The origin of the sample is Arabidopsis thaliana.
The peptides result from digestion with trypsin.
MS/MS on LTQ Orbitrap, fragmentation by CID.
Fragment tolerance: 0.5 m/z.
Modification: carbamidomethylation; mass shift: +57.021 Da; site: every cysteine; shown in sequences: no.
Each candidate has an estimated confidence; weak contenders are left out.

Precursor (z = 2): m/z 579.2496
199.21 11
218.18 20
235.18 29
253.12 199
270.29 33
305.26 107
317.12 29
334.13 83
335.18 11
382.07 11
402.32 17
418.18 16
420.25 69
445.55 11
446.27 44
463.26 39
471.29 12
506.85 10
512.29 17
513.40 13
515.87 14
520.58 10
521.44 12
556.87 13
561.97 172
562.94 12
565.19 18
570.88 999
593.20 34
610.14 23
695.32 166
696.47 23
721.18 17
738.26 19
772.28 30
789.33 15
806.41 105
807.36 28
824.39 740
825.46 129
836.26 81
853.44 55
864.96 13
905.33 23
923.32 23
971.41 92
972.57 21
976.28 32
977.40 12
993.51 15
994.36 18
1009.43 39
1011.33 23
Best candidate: WM[Oxidation]EFQDSAK, confident, 99%
Modifications: oxidation on M2 | Theoretical neutral mass: 1156.4859 Da | Precursor error: -1.1 ppm | Backbone bonds with an ion: 8 of 8 | Neutral mass: 1156.485 Da | Order taken from the database: none
Identified fragments: 218.18 = y2, 305.26 = y3, 420.25 = y4, 695.32 = y6, 824.39 = y7, 971.41 = y8, 334.13 = b2, 463.26 = b3, 610.14 = b4, 738.26 = b5, 853.44 = b6, 1011.33 = b8, 806.41 = y7-H2O, 317.12 = b2-NH3, 593.20 = b4-NH3, 836.26 = b6-NH3, 923.32 = b7-NH3, 696.47 = y6 13C, 825.46 = y7 13C, 972.57 = y8 13C